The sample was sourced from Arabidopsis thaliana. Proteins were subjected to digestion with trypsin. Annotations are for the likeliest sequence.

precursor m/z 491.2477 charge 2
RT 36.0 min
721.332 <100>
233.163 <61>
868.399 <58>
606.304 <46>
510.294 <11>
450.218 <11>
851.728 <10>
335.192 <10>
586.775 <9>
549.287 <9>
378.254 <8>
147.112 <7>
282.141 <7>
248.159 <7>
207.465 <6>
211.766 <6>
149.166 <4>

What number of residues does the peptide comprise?
Length: 9 residues.

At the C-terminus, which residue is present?
Lysine, i.e. K.

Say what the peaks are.
- y1, 147.112
- y2, 248.159
- y3, 335.192
- y4, 450.218
- y5, 549.287
- y6, 606.304
- y7, 721.332
- y8, 868.399
- a2, 233.163

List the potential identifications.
{"LFDGVDSTK": "very high"}

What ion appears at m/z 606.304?
The ion y6 accounts for m/z 606.304: the last 6 residues (GVDSTK), charge 1+.

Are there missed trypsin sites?
No, none.

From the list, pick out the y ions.
y1, y2, y3, y4, y5, y6, y7 and y8.

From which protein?
Cleavage and polyadenylation specificity factor subunit 1 (CPSF160, Q9FGR0), residues 878 to 886 (not unique: other genes encoding it, 3).